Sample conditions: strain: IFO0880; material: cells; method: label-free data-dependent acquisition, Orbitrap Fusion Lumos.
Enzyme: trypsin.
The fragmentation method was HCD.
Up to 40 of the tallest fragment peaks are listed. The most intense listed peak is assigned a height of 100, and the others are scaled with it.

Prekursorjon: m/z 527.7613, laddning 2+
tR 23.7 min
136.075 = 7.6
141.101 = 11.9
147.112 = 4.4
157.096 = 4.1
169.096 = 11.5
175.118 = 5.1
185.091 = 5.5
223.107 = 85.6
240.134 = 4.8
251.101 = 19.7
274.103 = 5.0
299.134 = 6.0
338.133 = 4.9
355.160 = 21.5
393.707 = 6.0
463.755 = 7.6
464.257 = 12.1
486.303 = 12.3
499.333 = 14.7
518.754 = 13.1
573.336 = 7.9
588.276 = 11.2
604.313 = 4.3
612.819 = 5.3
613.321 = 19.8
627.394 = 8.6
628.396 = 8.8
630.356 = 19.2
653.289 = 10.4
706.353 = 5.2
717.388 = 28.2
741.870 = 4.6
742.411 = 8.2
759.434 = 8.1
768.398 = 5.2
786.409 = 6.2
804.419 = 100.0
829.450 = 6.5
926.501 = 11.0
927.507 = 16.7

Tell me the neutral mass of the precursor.
With 1.00728 as the proton mass, (m/z − 1.00728) × 2 = 1053.508 Da.

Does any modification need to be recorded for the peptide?
No modification to report.

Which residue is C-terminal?
Arginine, symbol R.

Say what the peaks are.
imm. Y (136.075), SP-CO internal (157.096), y1 (175.118), SP internal (185.091), a2 (223.107), b2 (251.101), b3 (338.133), y8-H2O++ (393.707), y4 (486.303), precursor-H2O++ (518.754), y5 (573.336), y6 (630.356), y7 (717.388), y8-H2O (786.409), y8 (804.419)

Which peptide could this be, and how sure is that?
SYSSGSPTIR
How sure: 99%

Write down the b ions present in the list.
b2 and b3.

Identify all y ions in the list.
y1, y4, y5, y6, y7 and y8.